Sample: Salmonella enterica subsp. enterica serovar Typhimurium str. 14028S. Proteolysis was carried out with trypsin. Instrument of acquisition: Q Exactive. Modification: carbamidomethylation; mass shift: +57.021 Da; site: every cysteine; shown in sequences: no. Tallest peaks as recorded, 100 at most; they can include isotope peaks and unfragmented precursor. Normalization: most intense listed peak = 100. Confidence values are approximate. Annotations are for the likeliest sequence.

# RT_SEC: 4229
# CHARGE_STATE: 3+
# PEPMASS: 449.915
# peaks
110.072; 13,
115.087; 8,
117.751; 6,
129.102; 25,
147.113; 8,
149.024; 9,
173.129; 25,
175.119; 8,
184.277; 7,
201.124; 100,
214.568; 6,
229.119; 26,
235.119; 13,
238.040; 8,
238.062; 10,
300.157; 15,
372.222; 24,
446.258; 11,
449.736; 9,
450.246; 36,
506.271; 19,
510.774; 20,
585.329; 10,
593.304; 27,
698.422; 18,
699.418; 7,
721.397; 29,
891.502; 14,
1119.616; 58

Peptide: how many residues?
The peptide is 12 residues long.

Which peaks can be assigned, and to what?
- y1 +R, 175.119
- y4 +PAY, 506.271
- y5 +S, 593.304
- y6 +K, 721.397
- y8 +AV, 891.502
- y8^2, 446.258
- y9^2 +E, 510.774
- y10 +V, 1119.616
- b2 +DI, 229.119
- a2, 201.124
- internal VEA, 300.157

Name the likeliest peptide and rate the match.
DIVEAVKSPAYR (99%)

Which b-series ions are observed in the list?
b2.

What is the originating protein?
ABC-type transport system ATPase component (sfbA, A0A0F6AXZ5, Salmonella typhimurium), residues 242 to 253; the same sequence is also encoded elsewhere (other genes: 20).